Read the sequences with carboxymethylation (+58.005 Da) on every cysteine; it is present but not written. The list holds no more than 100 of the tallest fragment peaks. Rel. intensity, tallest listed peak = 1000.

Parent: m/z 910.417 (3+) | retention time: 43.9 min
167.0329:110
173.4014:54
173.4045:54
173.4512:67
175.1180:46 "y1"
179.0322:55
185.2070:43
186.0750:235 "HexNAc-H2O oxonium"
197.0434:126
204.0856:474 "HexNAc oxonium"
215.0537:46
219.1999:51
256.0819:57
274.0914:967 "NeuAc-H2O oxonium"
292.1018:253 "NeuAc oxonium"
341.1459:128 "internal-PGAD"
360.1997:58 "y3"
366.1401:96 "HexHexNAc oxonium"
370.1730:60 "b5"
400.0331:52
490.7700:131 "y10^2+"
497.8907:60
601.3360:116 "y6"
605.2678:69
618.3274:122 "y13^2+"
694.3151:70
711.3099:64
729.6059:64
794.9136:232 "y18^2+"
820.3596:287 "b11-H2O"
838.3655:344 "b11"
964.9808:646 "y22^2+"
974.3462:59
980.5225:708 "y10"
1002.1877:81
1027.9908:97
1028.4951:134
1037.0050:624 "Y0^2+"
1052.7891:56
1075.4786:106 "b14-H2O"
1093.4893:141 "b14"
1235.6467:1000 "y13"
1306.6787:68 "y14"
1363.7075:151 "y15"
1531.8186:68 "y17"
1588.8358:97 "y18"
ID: GSPGADGPAGAPGTPGPQGIAGQR + O-linked sugar of composition HexNAc1Hex1NeuAc1 (+656.228 Da) (site open) (fairly high, 90%)

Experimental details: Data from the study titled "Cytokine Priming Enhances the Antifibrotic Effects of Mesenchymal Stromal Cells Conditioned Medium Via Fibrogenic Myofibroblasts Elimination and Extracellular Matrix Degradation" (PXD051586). The sample originates from Homo sapiens. Proteolytic enzyme: trypsin. Acquisition instrument: Orbitrap Fusion.